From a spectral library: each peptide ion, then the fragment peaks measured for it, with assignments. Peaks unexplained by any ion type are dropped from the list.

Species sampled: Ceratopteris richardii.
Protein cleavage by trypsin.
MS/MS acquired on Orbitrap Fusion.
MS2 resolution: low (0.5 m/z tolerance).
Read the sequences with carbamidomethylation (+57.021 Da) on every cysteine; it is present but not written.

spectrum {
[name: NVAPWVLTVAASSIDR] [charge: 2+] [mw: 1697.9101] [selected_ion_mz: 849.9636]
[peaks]
285.2:8 <b3>
490.2:15 <y4>
577.4:15 <y5>
648.3:19 <y6>
667.4:13 <b6>
708.2:100 <y13++>
719.3:30 <y7>
720.2:16 <y7 isotope>
743.6:51 <y14++>
763.5:6 <b7-NH3>
780.5:10 <b7>
919.6:25 <y9>
920.5:10 <y9 isotope>
962.6:13 <b9-H2O>
980.6:14 <b9>
981.7:10 <b9 isotope>
1032.5:38 <y10>
1051.5:11 <b10>
1105.6:5 <b11-NH3>
1131.6:7 <y11>
1132.8:5 <y11 isotope>
1191.6:5 <b12-H2O>
1414.8:55 <y13>
1415.7:44 <y13 isotope>
}
Chance of being right: 99%

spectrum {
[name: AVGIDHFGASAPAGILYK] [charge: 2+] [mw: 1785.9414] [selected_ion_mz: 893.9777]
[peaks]
423.3:14 <y3>
565.4:6 <a6>
593.3:18 <b6 or y5>
666.6:28 <y13++>
682.9:9 <b15++>
712.4:10 <a7>
722.4:6 <b7-H2O>
740.5:51 <b7>
741.3:13 <b7 isotope>
761.4:42 <y7>
762.4:14 <y7 isotope>
797.3:13 <b8>
809.1:47 <y16++>
832.5:18 <y8>
833.3:10 <y8 isotope>
850.3:9 <b9-H2O>
868.4:30 <b9>
869.5:11 <b9 isotope>
884.9:25 <precursor-H2O++>
919.6:26 <y9>
920.6:10 <y9 isotope>
955.5:6 <b10>
990.6:17 <y10>
991.5:7 <y10 isotope>
1008.5:25 <b11-H2O>
1009.5:14 <b11-H2O isotope>
1026.4:32 <b11>
1027.4:13 <b11 isotope>
1029.6:6 <y11-H2O>
1047.6:100 <y11>
1048.5:32 <y11 isotope>
1194.6:62 <y12>
1195.5:34 <y12 isotope>
1251.7:8 <b14>
1331.7:16 <y13>
1332.7:9 <y13 isotope>
1364.6:33 <b15>
1365.7:15 <b15 isotope>
1477.7:22 <b16>
1478.7:12 <b16 isotope>
}
Chance of being right: 99%

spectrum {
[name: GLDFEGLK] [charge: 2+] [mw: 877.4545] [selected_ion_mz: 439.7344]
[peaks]
143.1:11 <a2>
171.1:14 <b2>
286.2:7 <b3>
317.3:3 <y3>
411.2:3 <y7++>
430.5:21 <precursor-H2O++>
562.2:3 <b5>
593.3:13 <y5>
594.3:5 <y5 isotope>
708.3:100 <y6>
709.3:35 <y6 isotope>
732.3:5 <b7>
733.3:2 <b7 isotope>
}
Chance of being right: 99%

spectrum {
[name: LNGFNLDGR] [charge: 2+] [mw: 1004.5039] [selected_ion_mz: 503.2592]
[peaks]
211.0:3 <b2-NH3>
228.0:14 <b2>
232.0:8 <y2>
285.2:3 <b3>
347.1:12 <y3>
432.1:3 <b4>
460.2:8 <y4>
461.2:3 <y4 isotope>
494.0:100 <precursor-H2O++>
529.1:3 <b5-NH3>
574.2:21 <y5>
575.2:7 <y5 isotope>
721.2:5 <y6>
722.1:3 <y6 isotope>
774.2:9 <b7>
775.2:3 <b7 isotope>
778.2:44 <y7>
779.1:15 <y7 isotope>
}
Chance of being right: 99%

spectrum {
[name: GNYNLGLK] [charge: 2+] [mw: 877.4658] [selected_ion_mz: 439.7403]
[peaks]
147.2:11 <y1>
172.1:22 <b2>
260.2:20 <y2>
317.1:55 <y3 or b3-H2O>
354.4:53 <y6++>
432.0:31 <b4-NH3>
544.1:48 <b5-H2O or y5>
562.2:12 <b5>
707.4:100 <y6>
715.2:18 <b7-NH3>
}
Chance of being right: 95%